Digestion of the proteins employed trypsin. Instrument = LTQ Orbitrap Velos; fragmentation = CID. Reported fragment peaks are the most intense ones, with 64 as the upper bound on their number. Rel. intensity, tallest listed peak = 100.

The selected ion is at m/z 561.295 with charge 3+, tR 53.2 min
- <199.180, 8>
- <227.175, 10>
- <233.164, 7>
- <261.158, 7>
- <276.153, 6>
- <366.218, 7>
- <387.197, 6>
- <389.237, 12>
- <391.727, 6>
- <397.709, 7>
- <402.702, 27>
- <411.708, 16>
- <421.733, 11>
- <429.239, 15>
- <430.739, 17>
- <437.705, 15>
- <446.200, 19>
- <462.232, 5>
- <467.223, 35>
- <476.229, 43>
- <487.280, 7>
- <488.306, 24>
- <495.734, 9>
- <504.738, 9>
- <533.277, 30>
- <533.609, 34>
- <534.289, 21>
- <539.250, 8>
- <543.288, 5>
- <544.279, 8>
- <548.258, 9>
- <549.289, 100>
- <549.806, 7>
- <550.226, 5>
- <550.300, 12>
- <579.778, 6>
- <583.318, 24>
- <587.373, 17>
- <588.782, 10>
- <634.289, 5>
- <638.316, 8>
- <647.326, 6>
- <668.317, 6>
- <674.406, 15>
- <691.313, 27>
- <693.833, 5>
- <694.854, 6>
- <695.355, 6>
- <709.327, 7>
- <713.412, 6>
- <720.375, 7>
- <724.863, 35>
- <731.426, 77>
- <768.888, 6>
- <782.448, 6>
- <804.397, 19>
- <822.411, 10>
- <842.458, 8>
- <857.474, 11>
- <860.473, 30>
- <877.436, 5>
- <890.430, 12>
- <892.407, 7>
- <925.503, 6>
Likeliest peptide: Q(deam)ISHNAGLEGSVVLQ(deam)K (confidence 95%)
Formula: C72H120N20O26
Monoisotopic mass: 1680.8683 Da
Intensity explained: 52%
Cleavages seen: 10 of 15
Precursor neutral mass: 1680.863 Da
Annotation:
ion	m/z
y2	276.15
y7^2	366.22
y3	389.24
b8-H2O^2	402.70
b8^2	411.71
y8-H2O^2	421.73
y8^2	430.74
b4	467.22
b9^2	476.23
y9^2	487.28
y4	488.31
b10-H2O^2	495.73
b10^2	504.74
b11-H2O^2	539.25
b11^2	548.26
y5	587.37
b12-H2O^2	588.78
b6-H2O	634.29
b13-H2O^2	638.32
b13^2	647.33
y6	674.41
b7-H2O	691.31
b14-H2O^2	694.85
b14-NH3^2	695.36
b7	709.33
y7-H2O	713.41
y14^2	720.38
y7	731.43
b8-H2O	804.40
b8	822.41
y8-H2O	842.46
y8	860.47